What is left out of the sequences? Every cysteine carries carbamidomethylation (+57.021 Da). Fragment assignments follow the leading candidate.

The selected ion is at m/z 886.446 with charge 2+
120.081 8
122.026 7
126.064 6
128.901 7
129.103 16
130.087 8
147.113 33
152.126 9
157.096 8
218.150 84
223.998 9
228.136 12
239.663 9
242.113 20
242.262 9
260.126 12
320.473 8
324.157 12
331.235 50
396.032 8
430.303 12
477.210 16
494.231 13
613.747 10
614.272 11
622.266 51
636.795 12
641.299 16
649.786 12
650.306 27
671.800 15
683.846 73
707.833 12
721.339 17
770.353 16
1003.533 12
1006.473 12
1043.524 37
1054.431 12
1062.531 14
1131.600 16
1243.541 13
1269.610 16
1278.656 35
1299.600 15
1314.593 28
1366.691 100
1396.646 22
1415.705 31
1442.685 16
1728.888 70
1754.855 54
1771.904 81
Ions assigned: 120.081 -> imm(F) | 129.103 -> a1 | 130.087 -> y1-NH3 | 147.113 -> y1 | 157.096 -> b1 | 218.150 -> y2 | 228.136 -> b2 | 331.235 -> y3 | 430.303 -> y4 | 494.231 -> b4 | 613.747 -> b10-NH3^2+ | 622.266 -> b10^2+ | 641.299 -> b5 | 671.800 -> b11^2+ | 721.339 -> b12^2+ | 770.353 -> b6 | 1131.600 -> y10 | 1243.541 -> b10 | 1278.656 -> y11 | 1415.705 -> y12
Shortlist: {"[+43.0058]-LAEHFEKDDDVVIAK": 0.55}

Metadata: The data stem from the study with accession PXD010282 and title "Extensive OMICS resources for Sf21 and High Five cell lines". Species in the dataset: Spodoptera frugiperda and Trichoplusia ni. Recorded for this sample: strain: High Five; material: cells; extract: tryptic peptides, high pH reversed-phase prefractionated; method: MaxQuant Andromeda peak list, HCD FTMS. Digest: trypsin. The software merged each recognised isotope cluster into one peak at charge 1.